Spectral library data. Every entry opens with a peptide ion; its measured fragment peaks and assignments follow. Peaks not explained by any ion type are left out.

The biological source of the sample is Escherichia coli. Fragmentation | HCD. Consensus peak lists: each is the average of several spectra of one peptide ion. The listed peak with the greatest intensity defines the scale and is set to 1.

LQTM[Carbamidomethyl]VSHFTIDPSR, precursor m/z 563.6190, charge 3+
101.0710 0.06 imm Q
110.0712 0.29 imm H
112.0868 0.03 imm R-NH3
120.0806 0.40 imm F
158.0919 0.05 y1-NH3
167.0811 0.05 int PS-H2O
175.1185 0.26 y1
185.0916 0.17 int PS
225.0979 0.04 int SH
225.1227 0.10 b2-NH3
242.1491 0.09 b2
245.1235 0.03 y2-NH3
285.1335 0.04 int HF
324.1658 0.04 int VSH
341.1923 0.07 y3-H2O
342.1760 0.08 y3-NH3
359.2027 1.00 y3
372.1656 0.03 int SHF
474.2296 0.07 y4
486.7473 0.03 y8++
587.3130 0.07 y5
688.3608 0.15 y6
835.4284 0.11 y7
972.4869 0.09 y8
1059.5168 0.04 y9
1158.5854 0.05 y10
Confidence: 0.98

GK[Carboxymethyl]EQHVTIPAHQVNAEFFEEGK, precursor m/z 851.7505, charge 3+
186.1236 0.31 y2-H2O
204.1341 0.78 y2
226.1182 0.37 b2-H2O
315.1651 0.44 y3-H2O
333.1763 0.42 y3
434.2137 0.24 int PAHQ
462.2175 0.29 y4
609.2918 0.41 y5
717.8351 0.50 y12++
756.3546 0.38 y6
793.3708 0.22 y14-NH3++
801.8780 0.95 y14++
845.7477 0.55 precursor-H2O+++
885.3934 0.24 y7
908.9487 0.15 y16++
956.4357 0.29 y8
958.4842 0.25 y17++
1027.0107 0.18 y18++
1046.5205 0.21 b18++
1070.4774 0.95 y9
1169.5459 1.00 y10
1280.5815 0.29 y11-NH3
1297.6047 0.59 y11
1602.7512 0.35 y14
Confidence: 0.99

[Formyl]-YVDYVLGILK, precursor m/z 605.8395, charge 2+
129.1022 0.34 y1-H2O
130.0860 0.26 y1-NH3
136.0756 0.89 imm Y
143.1177 0.16 int LG-CO
147.1126 0.43 y1
171.1124 0.09 int LG
215.1028 0.29 int VD
242.1855 0.12 y2-H2O
260.1966 0.67 y2
263.1387 0.34 a2
270.1806 0.13 int VLG
284.1966 0.27 int LGI
291.1335 0.95 b2
373.2800 0.14 y3
378.1658 0.24 a3
383.2631 0.14 int VLGI
388.1495 0.06 b3-H2O
430.3017 0.80 y4
543.3861 0.70 y5
569.2229 0.38 b4
642.4546 0.68 y6
805.5172 0.59 y7
920.5434 1.00 y8
Confidence: 0.99

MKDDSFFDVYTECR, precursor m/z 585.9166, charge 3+
136.0758 0.77 imm Y
158.0923 0.11 y1-NH3
175.1191 0.32 y1
278.1288 0.32 y2
407.1688 0.22 y3
490.1998 0.09 b4
508.2189 0.67 y4
653.2726 0.11 y5-H2O
671.2819 1.00 y5
724.2995 0.17 b6
770.3527 0.17 y6
885.3731 0.22 y7
986.3896 0.21 b8
Confidence: 0.99